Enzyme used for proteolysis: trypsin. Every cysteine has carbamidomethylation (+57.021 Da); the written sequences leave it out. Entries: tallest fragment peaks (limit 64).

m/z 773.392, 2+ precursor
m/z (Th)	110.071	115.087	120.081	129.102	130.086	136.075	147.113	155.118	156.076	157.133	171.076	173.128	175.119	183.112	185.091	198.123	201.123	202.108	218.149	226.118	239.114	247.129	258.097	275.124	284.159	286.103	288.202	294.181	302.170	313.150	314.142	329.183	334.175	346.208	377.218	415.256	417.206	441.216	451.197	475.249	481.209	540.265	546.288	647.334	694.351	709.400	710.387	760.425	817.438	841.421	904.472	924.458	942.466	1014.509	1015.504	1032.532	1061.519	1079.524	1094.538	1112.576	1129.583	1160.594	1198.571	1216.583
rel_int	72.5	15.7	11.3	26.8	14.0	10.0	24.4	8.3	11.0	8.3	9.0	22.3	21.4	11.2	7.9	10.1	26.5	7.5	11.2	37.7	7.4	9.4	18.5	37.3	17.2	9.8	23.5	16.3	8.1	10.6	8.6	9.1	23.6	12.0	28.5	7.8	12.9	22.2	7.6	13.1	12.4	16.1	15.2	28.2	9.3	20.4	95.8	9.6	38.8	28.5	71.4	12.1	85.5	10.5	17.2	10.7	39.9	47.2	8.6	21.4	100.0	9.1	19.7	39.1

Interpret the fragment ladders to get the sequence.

With m/z 773.392 and charge 2+, the precursor has a neutral mass of 1544.769 Da.

Reading from the C-terminal end, the y series starts at water plus a proton (19.018):
y1 147.113: +128.095 = K
y2 218.149: +71.036 = A
y3 346.208: +128.059 = Q
y4 475.249: +129.041 = E
y5 546.288: +71.039 = A
y6 647.334: +101.046 = T
y7 760.425: +113.091 = L/I
y8 817.438: +57.013 = G
y9 904.472: +87.034 = S
y10 1032.532: +128.060 = Q
y11 1129.583: +97.051 = P
Mass difference, last y ion to MH+: 416.19 = a stretch that the mass alone does not identify

b series, read from the N-terminus, starting from a proton (1.007):
b2 201.123: +200.116 = possibly L/I + S, or T + V
b3 302.170: +101.047 = T

Given the precursor mass, the b ion at 302.170 and the y ion at 1129.583 break bonds that are 115.03 apart: D

Together the steps give {200.116}TDPQSGLTAEQAK, with each open stretch written as its mass. L stands for leucine or isoleucine, which have the same mass.

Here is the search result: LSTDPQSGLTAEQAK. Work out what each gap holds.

Gap 200.116 -> LS (200.116)
The whole peptide comes to 1544.768 Da, against 1544.769 measured.

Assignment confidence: 99%
Labelled peaks:
1129.583: y11
904.472: y9
817.438: y8
647.334: y6
129.102: y1-H2O
201.123: b2
147.113: y1
173.128: a2
1015.504: y10-NH3
284.159: b3-H2O
546.288: y5
130.086: y1-NH3
475.249: y4
346.208: y3
218.149: y2
183.112: b2-H2O
1032.532: y10
313.150: internal PQS
1014.509: y10-H2O
760.425: y7
329.183: y3-NH3
302.170: b3